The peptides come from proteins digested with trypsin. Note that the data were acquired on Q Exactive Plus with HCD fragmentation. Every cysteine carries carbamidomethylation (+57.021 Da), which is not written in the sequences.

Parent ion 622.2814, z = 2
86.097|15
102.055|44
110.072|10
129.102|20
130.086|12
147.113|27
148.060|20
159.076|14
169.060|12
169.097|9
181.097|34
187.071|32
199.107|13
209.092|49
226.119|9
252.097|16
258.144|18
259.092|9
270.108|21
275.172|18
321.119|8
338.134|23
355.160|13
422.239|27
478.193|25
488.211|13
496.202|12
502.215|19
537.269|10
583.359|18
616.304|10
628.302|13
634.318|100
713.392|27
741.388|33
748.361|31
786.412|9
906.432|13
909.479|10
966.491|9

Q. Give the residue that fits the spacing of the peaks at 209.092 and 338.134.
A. They sit 129.042 apart, and that matches glutamate (E) (residue mass 129.043).

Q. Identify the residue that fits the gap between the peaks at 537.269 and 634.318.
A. The residue matching the gap of 97.049 is proline (P), residue mass 97.053.

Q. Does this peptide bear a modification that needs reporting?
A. Yes - cyclisation to pyroglutamate on the N-terminus.

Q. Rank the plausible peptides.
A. [Gln->pyro-Glu]-QPEGTNPDFQK
Probability: 99%

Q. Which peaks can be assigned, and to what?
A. 634.318 y5, 209.092 b2, 102.055 imm(E), 181.097 a2, 187.071 EG internal, 748.361 y6, 147.113 y1, 422.239 y3, 478.193 b5-H2O, 338.134 b3, 129.102 y1-H2O, 258.144 y2-NH3, 275.172 y2, 159.076 GT internal, 906.432 y8, 488.211 PDFQ internal, 169.060 EG-H2O internal, 496.202 b5, 130.086 y1-NH3, 537.269 y4, 616.304 y5-H2O

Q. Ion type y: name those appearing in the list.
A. y1, y2, y3, y4, y5, y6 and y8.

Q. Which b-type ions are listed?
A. b2, b3 and b5.

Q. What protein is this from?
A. G protein-regulated inducer of neurite outgrowth 3 (Gprin3, Q8BWS5), residues 443 to 453.